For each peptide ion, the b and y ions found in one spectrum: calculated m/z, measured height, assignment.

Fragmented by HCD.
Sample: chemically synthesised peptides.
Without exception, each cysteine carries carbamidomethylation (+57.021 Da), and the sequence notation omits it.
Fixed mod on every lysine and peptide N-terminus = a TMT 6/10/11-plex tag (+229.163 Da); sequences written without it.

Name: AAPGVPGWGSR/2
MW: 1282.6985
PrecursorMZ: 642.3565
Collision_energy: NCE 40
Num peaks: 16
175.12 28 y1
262.15 3 y2
301.21 100 b1
319.17 6 y3
330.17 2 y6(2+)
372.24 77 b2
505.25 4 y4
526.32 36 b4
562.27 3 y5
625.39 37 b5
659.33 31 y6
758.39 2 y7
779.46 7 b7
815.42 5 y8
912.47 37 y9
983.51 13 y10

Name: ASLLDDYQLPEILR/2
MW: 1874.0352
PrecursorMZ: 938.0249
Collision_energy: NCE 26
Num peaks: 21
175.12 21 y1
288.20 5 y2
301.21 26 b1
388.24 13 b2
401.29 19 y3
501.32 24 b3
614.41 23 b4
627.38 35 y5
729.43 63 b5
740.47 12 y6
844.46 100 b6
1031.59 88 y8
1135.58 18 b8
1146.62 53 y9
1248.67 42 b9
1261.64 22 y10
1374.73 19 y11
1474.76 10 b11
1574.84 22 y13
1587.85 6 b12
1700.93 10 b13

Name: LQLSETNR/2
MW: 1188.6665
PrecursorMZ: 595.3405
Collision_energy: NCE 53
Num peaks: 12
175.12 77 y1
289.16 12 y2
343.25 84 b1
390.21 20 y3
471.31 100 b2
519.25 3 y4
584.40 22 b3
606.28 6 y5
671.43 11 b4
719.37 3 y6
800.47 3 b5
847.43 2 y7

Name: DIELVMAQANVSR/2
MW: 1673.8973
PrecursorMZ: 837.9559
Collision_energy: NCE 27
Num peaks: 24
175.12 31 y1
262.15 10 y2
345.20 97 b1
361.22 7 y3
458.28 43 b2
475.26 8 y4
546.30 15 y5
587.32 90 b3
674.36 21 y6
700.41 75 b4
745.40 44 y7
799.48 100 b5
876.44 83 y8
930.52 51 b6
975.50 62 y9
1001.55 36 b7
1088.59 61 y10
1129.61 23 b8
1200.65 20 b9
1217.63 72 y11
1314.69 11 b10
1330.71 56 y12
1413.76 10 b11
1500.79 15 b12

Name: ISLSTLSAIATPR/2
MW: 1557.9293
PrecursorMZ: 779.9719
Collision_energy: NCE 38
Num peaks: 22
175.12 30 y1
272.17 35 y2
343.25 100 b1
373.22 5 y3
430.29 45 b2
444.26 10 y4
543.37 30 b3
557.34 5 y5
628.38 5 y6
630.40 20 b4
715.41 25 y7
731.45 30 b5
828.49 10 y8
844.53 20 b6
929.54 10 y9
931.57 25 b7
1002.60 35 b8
1016.57 40 y10
1115.69 20 b9
1129.66 20 y11
1186.72 10 b10
1216.69 85 y12

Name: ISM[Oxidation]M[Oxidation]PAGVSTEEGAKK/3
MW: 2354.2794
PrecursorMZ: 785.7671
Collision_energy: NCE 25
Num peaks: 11
343.25 75 b1
376.28 38 y1
430.29 25 b2
431.30 100 y4(2+)
495.82 50 y5(2+)
560.34 25 y6(2+)
577.32 12 b3
610.87 25 y7(2+)
654.38 38 y8(2+)
724.36 12 b4
732.43 25 y10(2+)